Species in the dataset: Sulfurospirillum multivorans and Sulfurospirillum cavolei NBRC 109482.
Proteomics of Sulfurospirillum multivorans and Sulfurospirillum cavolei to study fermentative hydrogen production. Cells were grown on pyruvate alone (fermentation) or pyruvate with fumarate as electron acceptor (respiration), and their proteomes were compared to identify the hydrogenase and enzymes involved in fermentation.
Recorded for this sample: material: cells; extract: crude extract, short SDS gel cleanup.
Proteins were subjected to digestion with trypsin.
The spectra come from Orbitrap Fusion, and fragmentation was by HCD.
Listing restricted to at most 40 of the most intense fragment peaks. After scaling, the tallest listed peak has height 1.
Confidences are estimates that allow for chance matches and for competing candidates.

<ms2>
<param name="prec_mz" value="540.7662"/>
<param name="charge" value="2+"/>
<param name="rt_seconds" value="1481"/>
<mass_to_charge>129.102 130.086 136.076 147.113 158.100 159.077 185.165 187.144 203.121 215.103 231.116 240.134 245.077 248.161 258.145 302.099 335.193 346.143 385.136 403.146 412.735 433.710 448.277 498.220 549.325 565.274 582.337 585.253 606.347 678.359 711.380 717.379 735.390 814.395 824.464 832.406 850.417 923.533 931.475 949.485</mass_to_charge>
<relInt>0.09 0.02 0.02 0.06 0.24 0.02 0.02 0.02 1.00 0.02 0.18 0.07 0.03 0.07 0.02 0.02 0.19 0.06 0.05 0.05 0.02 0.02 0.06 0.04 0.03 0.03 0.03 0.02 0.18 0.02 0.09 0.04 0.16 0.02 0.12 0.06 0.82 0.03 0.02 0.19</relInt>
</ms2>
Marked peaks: 147.11 y_1 +K, 248.16 y_2 +T, 335.19 y_3 +S, 448.28 y_4 +I, 549.33 y_5 +T, 606.35 y_6 +G, 735.39 y_7 +E, 850.42 y_8 +D, 949.49 y_9 +V, 231.12 b_2 +MV, 346.14 b_3 +D, 129.10 y_1-H2O, 130.09 y_1-NH3, 717.38 y_7-H2O, 832.41 y_8-H2O, 931.48 y_9-H2O, 203.12 a_2, 215.10 int(VD), 245.08 int(DE), 302.10 int(DEG), 403.15 int(DEGT)
Best match: MVDEGTISTK 99%
Modified residues: none | Chemical formula: C44H77N11O18S | Monoisotopic mass: 1079.5169 Da | Precursor mass error: +0.9 ppm | Matched intensity: 79% | Species: Sulfurospirillum multivorans | Neutral mass: 1079.518 Da | Residues the ladder does not order: none
Probably mixed in: GTVLENAHIK/2 at m/z 541.30, with 159.08 b_2, 258.15 b_3, 582.34 y_5, 711.38 y_6, 824.46 y_7, 923.53 y_8